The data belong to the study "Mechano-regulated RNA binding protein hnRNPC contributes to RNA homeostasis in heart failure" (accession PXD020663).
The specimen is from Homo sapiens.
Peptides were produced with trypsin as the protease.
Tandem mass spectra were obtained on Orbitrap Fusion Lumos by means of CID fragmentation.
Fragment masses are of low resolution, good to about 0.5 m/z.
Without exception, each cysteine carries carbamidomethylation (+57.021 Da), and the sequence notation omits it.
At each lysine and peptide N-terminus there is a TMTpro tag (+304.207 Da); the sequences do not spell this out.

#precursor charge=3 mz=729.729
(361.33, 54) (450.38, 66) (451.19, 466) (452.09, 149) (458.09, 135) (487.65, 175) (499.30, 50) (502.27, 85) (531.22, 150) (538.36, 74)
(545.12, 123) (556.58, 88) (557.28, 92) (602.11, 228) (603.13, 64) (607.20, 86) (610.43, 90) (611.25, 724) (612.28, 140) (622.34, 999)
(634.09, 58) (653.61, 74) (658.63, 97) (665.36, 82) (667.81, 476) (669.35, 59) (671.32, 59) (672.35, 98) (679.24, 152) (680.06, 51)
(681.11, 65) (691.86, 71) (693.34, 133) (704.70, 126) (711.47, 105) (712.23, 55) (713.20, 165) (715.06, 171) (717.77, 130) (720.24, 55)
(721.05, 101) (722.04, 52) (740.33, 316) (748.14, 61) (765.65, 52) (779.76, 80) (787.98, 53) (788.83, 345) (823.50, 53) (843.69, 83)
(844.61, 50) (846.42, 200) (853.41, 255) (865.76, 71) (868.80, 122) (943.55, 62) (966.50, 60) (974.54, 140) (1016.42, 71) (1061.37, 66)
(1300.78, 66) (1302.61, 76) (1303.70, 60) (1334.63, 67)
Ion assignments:
ion	m/z
y1 +K	451.19
y2 +C	611.25
y3 +E	740.33
y4 +L	853.41
y5 +I	966.50
y7^2 +SC	607.20
y9^2 +GA	671.32
b6	846.42
b8 +GA	974.54
b8^2	487.65
b9^2 +S	531.22
b11 +CI	1334.63
b11^2	667.81
b13^2 +LE	788.83
b14^2 +C	868.80
b2-H2O	502.27
b13-H2O^2	779.76
y1 M+1	452.09
y2 M+1	612.28
Suggested sequence: NTGGVLGASCILECK, 0.99
Modifications: only the fixed ones; Matched intensity: 46%; Cleavages seen: 8 of 14; Protein: Titin (TTN, Q8WZ42); Species: Homo sapiens; Precursor neutral mass: 2186.165 Da; Order not shown by the fragments: N1-L6, G7-A8